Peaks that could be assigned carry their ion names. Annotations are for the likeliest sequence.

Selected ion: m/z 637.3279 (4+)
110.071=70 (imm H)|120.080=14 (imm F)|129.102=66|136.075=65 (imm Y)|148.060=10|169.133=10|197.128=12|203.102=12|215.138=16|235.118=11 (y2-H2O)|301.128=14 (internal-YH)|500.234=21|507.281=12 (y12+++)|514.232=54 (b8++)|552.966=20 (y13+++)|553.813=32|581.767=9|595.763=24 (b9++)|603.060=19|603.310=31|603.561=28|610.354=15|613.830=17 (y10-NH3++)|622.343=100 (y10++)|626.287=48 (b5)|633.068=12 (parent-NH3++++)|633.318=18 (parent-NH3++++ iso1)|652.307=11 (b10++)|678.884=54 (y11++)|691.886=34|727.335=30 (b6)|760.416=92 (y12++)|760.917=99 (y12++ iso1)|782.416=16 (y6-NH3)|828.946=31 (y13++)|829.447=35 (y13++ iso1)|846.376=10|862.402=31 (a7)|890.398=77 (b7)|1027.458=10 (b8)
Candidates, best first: {"REPQDTYHYLPFSLPHRRPH": "90%"}
Modifications: none; Elemental formula: C116H168N36O30; Error: +3.8 ppm; Bond coverage: 6 of 19; Protein match: Clusterin (CLU, P10909); Protein positions: 198-217; Residues whose order the peaks leave open: R1-D5, P11-H20

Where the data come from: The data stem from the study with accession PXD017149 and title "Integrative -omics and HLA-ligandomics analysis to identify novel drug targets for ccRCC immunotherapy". Derived from Homo sapiens. HLA ligandomics of clear cell renal cell carcinoma tumors, paired non-tumor kidney tissue and benign tissues was used to find tumor-exclusive HLA-presented peptides. These were intersected with ccRCC-enriched pathway genes from transcriptomics to propose immunotherapy targets. The sample: material: tumor tissue; clinical group: clear cell renal cell carcinoma; extract: HLA class II peptides (Tü39 and L243 immunoprecipitation). No digest: the peptides were measured without adding a protease. Which instrument and fragmentation? LTQ Orbitrap and HCD.